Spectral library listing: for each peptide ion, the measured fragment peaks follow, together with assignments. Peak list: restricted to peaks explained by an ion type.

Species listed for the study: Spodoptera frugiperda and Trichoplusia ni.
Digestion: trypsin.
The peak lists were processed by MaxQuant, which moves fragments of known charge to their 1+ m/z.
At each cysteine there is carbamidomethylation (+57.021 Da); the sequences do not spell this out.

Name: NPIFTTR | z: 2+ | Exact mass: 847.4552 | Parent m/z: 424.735
M/Z                Relative intensity label
========================================================
524.283            1.000              y4
377.215            0.462              y3
120.081            0.418              F immonium
637.367            0.383              y5
175.119            0.339              y1
276.167            0.261              y2
308.160            0.163              b3-NH3
195.076            0.141              b2-NH3
259.140            0.100              y2-NH3
184.108            0.084              a2
158.093            0.081              y1-NH3
506.272            0.068              y4-H2O
325.187            0.067              b3
507.257            0.062              y4-NH3
360.190            0.058              y3-NH3
212.103            0.054              b2
734.418            0.051              y6
367.714            0.047              y6++
//
Chance of being right: 0.99